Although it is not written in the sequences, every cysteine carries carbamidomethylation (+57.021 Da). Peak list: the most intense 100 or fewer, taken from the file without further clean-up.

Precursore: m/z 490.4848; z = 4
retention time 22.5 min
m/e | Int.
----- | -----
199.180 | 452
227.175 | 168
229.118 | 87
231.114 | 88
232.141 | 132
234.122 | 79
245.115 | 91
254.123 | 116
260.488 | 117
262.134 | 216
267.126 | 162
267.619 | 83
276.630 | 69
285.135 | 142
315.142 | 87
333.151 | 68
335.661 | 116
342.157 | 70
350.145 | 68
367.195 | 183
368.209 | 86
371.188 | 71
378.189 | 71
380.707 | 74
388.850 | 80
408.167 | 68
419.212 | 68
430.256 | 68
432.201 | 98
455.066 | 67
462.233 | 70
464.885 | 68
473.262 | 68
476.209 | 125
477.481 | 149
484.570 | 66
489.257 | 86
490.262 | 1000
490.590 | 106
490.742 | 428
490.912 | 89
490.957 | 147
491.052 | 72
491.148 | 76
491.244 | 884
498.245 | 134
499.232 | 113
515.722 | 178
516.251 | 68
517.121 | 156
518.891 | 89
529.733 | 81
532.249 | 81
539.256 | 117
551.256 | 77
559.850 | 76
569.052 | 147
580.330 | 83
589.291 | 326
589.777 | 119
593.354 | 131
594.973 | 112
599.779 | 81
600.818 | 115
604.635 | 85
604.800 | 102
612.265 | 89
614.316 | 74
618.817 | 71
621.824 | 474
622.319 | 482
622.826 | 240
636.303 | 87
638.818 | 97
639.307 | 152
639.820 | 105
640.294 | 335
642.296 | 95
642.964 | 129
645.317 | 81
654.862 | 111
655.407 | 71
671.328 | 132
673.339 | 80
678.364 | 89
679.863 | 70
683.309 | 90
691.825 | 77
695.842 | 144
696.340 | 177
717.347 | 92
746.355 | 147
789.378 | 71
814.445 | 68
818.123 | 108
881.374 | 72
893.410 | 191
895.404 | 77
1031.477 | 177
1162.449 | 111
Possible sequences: unknown
Measured neutral mass: 1957.910 Da

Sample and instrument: Sample organism: Homo sapiens. The sample: treatment: vehicle (DMSO). Digestion was done with trypsin. The instrument was Orbitrap Fusion Lumos, and the fragmentation method was HCD.